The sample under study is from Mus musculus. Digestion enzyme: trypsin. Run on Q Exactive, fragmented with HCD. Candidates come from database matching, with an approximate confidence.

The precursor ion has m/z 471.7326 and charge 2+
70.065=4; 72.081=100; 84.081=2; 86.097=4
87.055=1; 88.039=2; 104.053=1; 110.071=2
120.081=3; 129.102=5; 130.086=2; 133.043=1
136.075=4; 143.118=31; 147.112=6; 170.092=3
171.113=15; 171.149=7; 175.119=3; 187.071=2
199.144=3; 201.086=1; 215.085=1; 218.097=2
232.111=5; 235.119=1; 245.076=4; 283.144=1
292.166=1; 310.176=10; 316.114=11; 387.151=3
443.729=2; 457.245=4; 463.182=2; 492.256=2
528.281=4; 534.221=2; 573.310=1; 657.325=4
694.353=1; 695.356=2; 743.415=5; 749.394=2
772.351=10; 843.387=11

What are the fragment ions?
72.08: Imm-V | 143.12: a2 | 171.11: b2 | 843.39: y7 | 316.11: internal ADE | 310.18: y2 | 772.35: y6 | 147.11: y1 | 129.10: y1-18 | 457.25: y3 | 136.08: Imm-Y | 245.08: internal DE | 528.28: y4 | 657.33: y5 | 120.08: Imm-F | 387.15: internal ADEA | 463.18: internal DEAF | 84.08: Imm-K-17 | 130.09: y1-17 | 187.07: internal AD | 88.04: Imm-D | 292.17: y2-18 | 201.09: internal EA

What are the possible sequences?
VADEAFYK 99%

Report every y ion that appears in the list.
y1, y2, y3, y4, y5, y6 and y7.

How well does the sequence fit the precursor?
Against the calculated m/z of 471.7320, the error is +1.3 ppm.